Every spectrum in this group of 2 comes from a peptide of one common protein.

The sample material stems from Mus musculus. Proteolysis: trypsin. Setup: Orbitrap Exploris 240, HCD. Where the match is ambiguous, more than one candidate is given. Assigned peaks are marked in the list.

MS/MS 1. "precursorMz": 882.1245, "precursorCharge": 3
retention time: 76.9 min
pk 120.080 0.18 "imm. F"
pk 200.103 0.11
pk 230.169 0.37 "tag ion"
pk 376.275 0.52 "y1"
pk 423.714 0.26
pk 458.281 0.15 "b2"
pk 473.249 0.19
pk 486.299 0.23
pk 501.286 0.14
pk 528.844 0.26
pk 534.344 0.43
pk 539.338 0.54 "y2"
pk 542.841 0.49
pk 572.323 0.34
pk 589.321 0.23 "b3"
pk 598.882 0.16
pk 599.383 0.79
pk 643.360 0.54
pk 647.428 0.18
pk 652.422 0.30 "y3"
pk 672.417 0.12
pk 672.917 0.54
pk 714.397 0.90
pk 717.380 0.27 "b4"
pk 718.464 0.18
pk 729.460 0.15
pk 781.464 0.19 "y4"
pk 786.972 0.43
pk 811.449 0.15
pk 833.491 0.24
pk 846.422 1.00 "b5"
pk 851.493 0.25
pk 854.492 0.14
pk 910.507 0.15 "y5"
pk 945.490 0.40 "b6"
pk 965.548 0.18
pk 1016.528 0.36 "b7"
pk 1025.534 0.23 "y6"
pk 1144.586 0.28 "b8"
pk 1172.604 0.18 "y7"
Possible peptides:
* (+229.16)-EVMQEVAQLSQFDEELYK(+229.16) (firm)

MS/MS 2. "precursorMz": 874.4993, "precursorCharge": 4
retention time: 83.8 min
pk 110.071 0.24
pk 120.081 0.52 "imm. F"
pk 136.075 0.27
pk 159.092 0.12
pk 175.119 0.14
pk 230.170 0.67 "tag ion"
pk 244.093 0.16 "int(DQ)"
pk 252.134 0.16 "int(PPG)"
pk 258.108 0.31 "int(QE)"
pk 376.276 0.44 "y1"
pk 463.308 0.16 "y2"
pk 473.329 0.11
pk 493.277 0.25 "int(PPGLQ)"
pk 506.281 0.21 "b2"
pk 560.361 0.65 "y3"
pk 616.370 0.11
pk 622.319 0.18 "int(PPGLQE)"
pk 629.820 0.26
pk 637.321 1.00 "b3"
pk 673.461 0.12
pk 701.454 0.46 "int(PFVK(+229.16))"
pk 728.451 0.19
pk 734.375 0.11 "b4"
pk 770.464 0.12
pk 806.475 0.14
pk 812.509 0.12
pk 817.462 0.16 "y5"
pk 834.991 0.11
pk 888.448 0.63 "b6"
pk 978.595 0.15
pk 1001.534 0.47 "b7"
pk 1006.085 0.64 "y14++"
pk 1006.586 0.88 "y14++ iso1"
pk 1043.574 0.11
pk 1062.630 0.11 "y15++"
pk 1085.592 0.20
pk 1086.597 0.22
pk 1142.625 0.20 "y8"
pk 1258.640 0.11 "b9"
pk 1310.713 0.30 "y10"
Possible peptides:
* (+229.16)-EFMPPGLQELIPFVK(+229.16)PAPIDQEPSK(+229.16) (good)

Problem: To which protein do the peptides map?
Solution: Serine--tRNA ligase, cytoplasmic (Sars1, P26638).

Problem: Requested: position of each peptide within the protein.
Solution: EVMQEVAQLSQFDEELYK (232-249), EFMPPGLQELIPFVKPAPIDQEPSK (458-482).

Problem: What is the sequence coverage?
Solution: 43 of the 512 residues, or 8%.